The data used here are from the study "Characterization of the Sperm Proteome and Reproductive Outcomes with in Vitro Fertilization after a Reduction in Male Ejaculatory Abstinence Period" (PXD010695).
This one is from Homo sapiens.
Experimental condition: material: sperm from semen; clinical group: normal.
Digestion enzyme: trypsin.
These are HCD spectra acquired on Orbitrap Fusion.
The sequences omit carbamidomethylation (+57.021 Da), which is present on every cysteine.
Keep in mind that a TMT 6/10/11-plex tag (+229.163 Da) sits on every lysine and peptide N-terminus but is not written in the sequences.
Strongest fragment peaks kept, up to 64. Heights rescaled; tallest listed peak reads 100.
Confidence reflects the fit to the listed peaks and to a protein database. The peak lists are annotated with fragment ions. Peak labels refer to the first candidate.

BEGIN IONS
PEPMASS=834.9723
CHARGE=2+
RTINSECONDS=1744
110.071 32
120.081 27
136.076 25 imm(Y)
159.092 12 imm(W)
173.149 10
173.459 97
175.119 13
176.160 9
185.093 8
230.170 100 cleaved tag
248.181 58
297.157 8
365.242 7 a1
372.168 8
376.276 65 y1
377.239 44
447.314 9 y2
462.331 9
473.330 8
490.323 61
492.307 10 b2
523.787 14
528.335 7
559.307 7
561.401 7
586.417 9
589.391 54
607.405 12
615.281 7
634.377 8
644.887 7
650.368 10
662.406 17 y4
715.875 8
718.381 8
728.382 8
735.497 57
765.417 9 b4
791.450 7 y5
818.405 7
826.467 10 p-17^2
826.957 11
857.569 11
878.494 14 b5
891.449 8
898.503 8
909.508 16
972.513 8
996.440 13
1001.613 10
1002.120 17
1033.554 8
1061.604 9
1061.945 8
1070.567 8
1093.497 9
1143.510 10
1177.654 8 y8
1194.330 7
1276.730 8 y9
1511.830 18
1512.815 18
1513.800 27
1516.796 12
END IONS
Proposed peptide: YVSWIENTAK, 99%
Mods: only the fixed ones | Elemental formula: C72[13C]8H123N15[15N]2O21 | Calculated monoisotopic mass: 1667.9289 Da | Precursor error: +0.7 ppm | Protein match: Probable inactive serine protease 37 (PRSS37, A4D1T9) | Protein positions: 224-233 | Precursor neutral mass: 1667.930 Da